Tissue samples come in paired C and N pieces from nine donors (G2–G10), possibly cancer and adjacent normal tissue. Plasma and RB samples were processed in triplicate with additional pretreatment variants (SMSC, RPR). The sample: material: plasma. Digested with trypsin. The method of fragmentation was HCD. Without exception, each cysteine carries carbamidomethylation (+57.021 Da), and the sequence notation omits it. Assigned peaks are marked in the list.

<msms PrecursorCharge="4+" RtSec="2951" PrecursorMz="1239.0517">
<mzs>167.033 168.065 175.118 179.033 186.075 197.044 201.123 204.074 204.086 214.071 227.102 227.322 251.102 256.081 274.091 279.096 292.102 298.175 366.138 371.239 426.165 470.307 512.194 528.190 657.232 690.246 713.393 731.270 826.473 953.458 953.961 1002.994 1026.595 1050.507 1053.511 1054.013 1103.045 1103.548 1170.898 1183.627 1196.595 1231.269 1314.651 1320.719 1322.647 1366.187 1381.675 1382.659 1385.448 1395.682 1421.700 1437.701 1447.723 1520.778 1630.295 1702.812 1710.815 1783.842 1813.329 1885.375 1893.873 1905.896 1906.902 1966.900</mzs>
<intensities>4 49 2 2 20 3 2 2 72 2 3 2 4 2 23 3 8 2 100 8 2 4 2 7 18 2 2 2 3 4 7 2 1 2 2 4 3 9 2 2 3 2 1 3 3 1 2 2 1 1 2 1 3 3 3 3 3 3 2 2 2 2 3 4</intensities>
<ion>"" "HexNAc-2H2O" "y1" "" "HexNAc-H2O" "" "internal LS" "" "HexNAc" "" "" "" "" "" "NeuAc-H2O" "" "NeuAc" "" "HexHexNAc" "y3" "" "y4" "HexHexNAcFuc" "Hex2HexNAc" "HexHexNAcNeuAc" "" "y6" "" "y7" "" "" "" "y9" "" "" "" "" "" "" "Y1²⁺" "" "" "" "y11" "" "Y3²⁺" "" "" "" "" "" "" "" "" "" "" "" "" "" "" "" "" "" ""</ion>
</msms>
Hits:
- VSN[Glycan:HexNAc6Hex7Fuc1NeuAc1]QTLSLFFTVLQDVPVR: probable, 90%
Modifications: an N-glycan of composition HexNAc6Hex7Fuc1NeuAc1 on N3
Molecular formula: C206H334N32O106
Theoretical neutral mass: 4952.1729 Da
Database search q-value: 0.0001
Observed mass: 4952.178 Da